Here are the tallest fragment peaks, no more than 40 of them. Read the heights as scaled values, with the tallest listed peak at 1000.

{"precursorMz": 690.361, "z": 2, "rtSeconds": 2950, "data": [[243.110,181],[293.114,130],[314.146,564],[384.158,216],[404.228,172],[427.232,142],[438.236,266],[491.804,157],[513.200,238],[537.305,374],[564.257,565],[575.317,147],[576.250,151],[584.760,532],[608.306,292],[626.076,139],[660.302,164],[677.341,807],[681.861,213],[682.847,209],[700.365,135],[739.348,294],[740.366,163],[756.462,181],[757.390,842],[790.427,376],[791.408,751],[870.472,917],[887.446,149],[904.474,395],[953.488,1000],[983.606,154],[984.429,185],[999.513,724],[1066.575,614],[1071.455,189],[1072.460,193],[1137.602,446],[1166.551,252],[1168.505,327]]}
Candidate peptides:
1. NQALYLIC(+57.02)TGAR - tentative
2. NQALYLLC(+57.02)TGAR - tentative
Neutral mass: 1378.707 Da
Fragment assignments for the leading candidate: [(953.49, "y8"), (677.34, "y6"), (1066.58, "y9"), (564.26, "y5"), (314.15, "b3"), (1137.60, "y10"), (790.43, "y7"), (243.11, "b2"), (404.23, "y4"), (427.23, "b4")]

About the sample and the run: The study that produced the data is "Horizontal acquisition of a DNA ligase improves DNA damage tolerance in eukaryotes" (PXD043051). Sample source (organism): Adineta vaga. Sample details: material: whole animal soluble protein extract. Peptides were produced with trypsin as the protease. Mass spectrometer: timsTOF Pro.